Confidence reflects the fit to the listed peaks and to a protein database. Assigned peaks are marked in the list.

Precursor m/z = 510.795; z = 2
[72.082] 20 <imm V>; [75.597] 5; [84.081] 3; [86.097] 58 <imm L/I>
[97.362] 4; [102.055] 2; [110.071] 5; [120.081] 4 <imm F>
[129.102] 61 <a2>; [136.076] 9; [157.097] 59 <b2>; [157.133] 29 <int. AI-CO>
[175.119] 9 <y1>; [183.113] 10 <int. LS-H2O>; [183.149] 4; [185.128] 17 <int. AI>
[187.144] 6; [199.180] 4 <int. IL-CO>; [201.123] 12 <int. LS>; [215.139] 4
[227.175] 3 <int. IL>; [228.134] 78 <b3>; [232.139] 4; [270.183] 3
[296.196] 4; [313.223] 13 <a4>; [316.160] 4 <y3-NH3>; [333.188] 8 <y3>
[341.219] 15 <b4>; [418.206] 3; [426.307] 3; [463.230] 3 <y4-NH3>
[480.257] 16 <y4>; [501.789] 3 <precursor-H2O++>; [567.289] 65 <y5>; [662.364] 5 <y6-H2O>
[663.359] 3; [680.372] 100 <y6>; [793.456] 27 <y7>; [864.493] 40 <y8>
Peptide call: GVAILSFGTR 0.99
PTMs: none; Monoisotopic mass: 1019.5764 Da; Protein: 1-deoxy-D-xylulose-5-phosphate synthase (dxs, A1AZ20); Taxon: Paracoccus denitrificans; Measured neutral mass: 1019.575 Da; Order not shown by the fragments: G1-V2, G8-T9

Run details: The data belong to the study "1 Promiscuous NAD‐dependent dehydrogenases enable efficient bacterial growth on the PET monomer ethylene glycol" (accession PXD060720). Origin (species): Paracoccus denitrificans SD1. Sample conditions: material: cells. Protein cleavage by trypsin. Setup: Orbitrap Exploris 480, HCD.